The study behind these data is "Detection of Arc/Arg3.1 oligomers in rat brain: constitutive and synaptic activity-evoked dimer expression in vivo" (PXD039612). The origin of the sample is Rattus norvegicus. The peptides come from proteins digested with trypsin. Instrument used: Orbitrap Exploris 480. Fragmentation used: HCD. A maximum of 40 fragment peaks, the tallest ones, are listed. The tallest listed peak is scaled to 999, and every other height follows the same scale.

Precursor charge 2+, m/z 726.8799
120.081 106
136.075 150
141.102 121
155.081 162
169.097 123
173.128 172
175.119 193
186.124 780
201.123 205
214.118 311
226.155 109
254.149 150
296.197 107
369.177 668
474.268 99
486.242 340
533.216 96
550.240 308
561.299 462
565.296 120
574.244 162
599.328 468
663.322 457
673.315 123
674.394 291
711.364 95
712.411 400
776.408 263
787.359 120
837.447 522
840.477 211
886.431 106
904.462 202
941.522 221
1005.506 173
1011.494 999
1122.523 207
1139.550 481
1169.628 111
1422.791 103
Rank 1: LSIQC(pam)YLSALDR (good)
Chemical formula: C63H105N17O20S | Theoretical neutral mass: 1451.7443 Da | Precursor mass error: +0.7 ppm | Intensity explained: 34% | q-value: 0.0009 | From protein: Hydroxymethylglutaryl-CoA synthase, cytoplasmic (Hmgcs1, P17425) | Residues: 220-231 | Precursor neutral mass: 1451.745 Da | Order not shown by the fragments: L1-S2, Y6-L7, A9-D11
Peak identities:
1011.494: y8
837.447: y7
1139.550: y9
561.299: y5
1122.523: y9-NH3
201.123: b2
175.119: y1
173.128: a2
136.075: immonium Y
296.197: b3-H2O
474.268: y4